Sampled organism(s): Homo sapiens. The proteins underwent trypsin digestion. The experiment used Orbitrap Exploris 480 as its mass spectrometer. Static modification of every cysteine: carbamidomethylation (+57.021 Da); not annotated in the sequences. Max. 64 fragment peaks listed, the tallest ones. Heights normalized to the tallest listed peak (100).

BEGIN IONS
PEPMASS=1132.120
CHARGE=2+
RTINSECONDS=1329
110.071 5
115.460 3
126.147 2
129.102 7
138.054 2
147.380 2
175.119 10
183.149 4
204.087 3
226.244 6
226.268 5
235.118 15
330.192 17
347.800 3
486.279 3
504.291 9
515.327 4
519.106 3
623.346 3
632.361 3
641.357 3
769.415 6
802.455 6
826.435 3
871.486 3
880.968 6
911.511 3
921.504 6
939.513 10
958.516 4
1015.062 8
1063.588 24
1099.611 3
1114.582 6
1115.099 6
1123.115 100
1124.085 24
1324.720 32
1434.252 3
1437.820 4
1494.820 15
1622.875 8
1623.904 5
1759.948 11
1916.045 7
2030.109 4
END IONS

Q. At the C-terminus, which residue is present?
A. R = arginine.

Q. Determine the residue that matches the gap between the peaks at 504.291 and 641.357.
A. Difference 137.066, in line with histidine (H) (residue mass 137.059).

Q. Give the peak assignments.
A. 175.119 (y1 +R) | 515.327 (y4 +NLL) | 871.486 (y7 +LNE) | 1099.611 (y9 +EV) | 1324.720 (y11 +PQ) | 1437.820 (y12 +L) | 1494.820 (y13 +G) | 1622.875 (y14 +Q) | 1759.948 (y15 +H) | 1916.045 (y16 +K(+27.99)) | 958.516 (y16++) | 1015.062 (y17++ +I) | 1063.588 (y18++ +P) | 235.118 (b2 +HP) | 504.291 (b4 +IK(+27.99)) | 641.357 (b5 +H) | 769.415 (b6 +Q) | 826.435 (b7 +G) | 939.513 (b8 +L) | 330.192 (b3-H2O) | 486.279 (b4-H2O) | 623.346 (b5-H2O) | 921.504 (b8-H2O) | 1123.115 (prec-H2O++) | 110.071 (imm. H)

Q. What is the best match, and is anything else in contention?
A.
1. HPIK(+27.99)HQGLPQEVLNENLLR (prob. 90%)